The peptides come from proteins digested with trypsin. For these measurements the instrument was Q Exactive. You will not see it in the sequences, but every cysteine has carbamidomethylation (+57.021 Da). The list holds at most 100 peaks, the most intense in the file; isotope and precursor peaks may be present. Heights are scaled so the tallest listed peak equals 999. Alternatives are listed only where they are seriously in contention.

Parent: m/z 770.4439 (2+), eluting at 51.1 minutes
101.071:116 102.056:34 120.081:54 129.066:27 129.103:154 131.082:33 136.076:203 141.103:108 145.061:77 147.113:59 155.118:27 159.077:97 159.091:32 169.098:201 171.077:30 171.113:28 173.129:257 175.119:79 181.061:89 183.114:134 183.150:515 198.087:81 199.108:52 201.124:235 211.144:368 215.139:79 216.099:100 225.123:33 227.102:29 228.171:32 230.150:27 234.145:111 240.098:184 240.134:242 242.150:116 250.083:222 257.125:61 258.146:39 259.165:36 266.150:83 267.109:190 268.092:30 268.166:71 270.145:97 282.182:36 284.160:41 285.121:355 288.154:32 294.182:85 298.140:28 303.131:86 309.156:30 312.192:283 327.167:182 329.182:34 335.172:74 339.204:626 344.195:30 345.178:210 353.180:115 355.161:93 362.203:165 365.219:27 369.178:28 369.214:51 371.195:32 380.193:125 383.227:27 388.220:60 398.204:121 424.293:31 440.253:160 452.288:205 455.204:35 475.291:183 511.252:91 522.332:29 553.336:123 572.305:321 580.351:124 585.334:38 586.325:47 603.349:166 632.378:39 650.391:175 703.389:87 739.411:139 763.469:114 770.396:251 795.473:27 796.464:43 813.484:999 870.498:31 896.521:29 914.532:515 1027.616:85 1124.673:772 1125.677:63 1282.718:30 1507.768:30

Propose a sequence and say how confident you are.
1. GSISAPITPLQIQSK (0.99)

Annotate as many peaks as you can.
[(813.484, "y7"), (1124.673, "y10"), (339.204, "internal PLQ"), (914.532, "y8"), (312.192, "internal PIT"), (240.134, "b3-18"), (345.178, "b4"), (452.288, "internal PLQI"), (475.291, "y4"), (327.167, "b4-18"), (650.391, "internal PITPLQ"), (603.349, "y5"), (362.203, "y3"), (440.253, "internal TPLQ"), (129.103, "y1-18"), (398.204, "b5-18"), (101.071, "Imm-Q"), (234.145, "y2"), (270.145, "internal SIS-18"), (294.182, "internal PIT-18"), (1027.616, "y9"), (145.061, "b2"), (1125.677, "y10 isotope"), (147.113, "y1"), (369.214, "internal ISAP"), (586.325, "y5-17"), (796.464, "y7-17"), (258.146, "b3"), (585.334, "y5-18"), (282.182, "internal API"), (329.182, "internal IQS"), (288.154, "internal SIS"), (344.195, "y3-18"), (522.332, "internal PITPL"), (896.521, "y8-18"), (383.227, "internal APIT"), (795.473, "y7-18"), (230.150, "a3")]